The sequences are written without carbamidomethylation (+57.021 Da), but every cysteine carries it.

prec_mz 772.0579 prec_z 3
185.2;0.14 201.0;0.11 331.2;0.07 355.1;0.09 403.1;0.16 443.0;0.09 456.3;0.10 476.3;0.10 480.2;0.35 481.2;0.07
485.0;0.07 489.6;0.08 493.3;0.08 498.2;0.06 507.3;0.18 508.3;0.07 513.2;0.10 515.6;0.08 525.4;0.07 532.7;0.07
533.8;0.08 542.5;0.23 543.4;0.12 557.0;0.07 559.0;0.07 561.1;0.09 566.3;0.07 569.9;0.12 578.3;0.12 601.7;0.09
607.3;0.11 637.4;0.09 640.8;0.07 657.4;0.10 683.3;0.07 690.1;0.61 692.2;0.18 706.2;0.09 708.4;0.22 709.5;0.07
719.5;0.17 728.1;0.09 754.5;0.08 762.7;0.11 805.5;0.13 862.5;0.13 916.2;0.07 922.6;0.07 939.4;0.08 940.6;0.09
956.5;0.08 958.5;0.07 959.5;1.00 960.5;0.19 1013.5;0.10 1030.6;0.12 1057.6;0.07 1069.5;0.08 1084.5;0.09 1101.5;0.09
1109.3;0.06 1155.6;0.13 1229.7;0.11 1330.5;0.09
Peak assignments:
480.2,y11++
513.2,b5-H2O
542.5,y13-H2O++
566.3,y6
607.3,b11++
637.4,y7
640.8,y20+++
708.4,y8
709.5,y8 13C
805.5,y9
862.5,y10
939.4,b9-NH3
956.5,b9
959.5,y11
1030.6,y12
1101.5,y13
1229.7,y14
Best match: AEPPK(+8)APEQEQAAPGPAAGGEAPK(+8)
Confidence: almost certain, 99%
Modifications: a heavy SILAC label on K5 and a heavy SILAC label on K24 | Molecular formula: C87[13C]12H156N24[15N]4O35 | Matched intensity: 37% | Cleavages seen: 11 of 23 | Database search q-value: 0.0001 | Source protein: Brain acid soluble protein 1 (BASP1, P80723) | Position in protein: 98-121 | Protein's organism: Homo sapiens | Neutral mass: 2313.152 Da

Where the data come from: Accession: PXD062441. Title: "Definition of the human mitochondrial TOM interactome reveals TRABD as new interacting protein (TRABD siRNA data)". The sample originates from Homo sapiens. The study maps the human mitochondrial TOM complex interactome and identifies TRABD as a new interactor. In this dataset, HEK293 cells were treated with TRABD siRNA or non-targeting siRNA, SILAC labelled, and lysates were mixed to measure the effect of TRABD knockdown on the cellular proteome, in four biological replicates with a label switch. Enzymatic digestion was performed using trypsin. The spectra come from Orbitrap Ascend, and fragmentation was by HCD. Fragment tolerance: 0.5 m/z.